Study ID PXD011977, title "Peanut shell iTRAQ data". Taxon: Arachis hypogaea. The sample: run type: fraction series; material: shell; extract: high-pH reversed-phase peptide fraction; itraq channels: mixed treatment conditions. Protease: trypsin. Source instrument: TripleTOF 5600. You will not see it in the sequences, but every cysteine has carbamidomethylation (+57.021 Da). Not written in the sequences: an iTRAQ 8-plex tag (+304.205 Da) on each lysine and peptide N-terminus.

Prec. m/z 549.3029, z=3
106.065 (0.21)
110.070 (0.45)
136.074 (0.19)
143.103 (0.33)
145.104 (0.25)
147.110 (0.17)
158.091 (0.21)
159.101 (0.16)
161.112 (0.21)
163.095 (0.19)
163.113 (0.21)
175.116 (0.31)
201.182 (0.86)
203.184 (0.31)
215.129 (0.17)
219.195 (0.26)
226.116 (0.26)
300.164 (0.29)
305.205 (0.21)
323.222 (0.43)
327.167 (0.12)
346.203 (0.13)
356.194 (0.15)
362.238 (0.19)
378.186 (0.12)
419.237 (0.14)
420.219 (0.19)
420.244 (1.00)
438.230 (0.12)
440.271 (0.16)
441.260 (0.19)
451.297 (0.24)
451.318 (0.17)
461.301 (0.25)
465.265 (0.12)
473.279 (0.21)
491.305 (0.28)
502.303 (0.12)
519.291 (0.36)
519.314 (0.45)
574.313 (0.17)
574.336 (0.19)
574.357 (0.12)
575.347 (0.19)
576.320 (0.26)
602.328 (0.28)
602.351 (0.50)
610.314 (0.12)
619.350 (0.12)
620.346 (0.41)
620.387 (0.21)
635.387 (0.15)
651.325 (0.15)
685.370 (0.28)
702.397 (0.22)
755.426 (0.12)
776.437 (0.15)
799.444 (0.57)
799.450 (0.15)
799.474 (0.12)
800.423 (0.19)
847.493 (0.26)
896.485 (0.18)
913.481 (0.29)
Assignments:
175.12	y1
159.10	y3^2
473.28	y5
574.34	y6
702.40	y7
799.44	y8
913.48	y9
420.24	b1
519.31	b2
620.35	b3
847.49	b5
158.09	y1-NH3
300.16	y3-NH3
685.37	y7-NH3
896.49	y9-NH3
602.35	b3-H2O
491.31	a2
327.17	int PQT
Best candidate: DVTINPQTGVAAR
How sure: almost certain, 99%
Modified residues: only the fixed ones
Calculated monoisotopic mass: 1644.9102 Da
Error: -14.1 ppm
Bond coverage: 10 of 12
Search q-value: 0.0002
Precursor neutral mass: 1644.887 Da
Residues the ladder does not order: G9-V10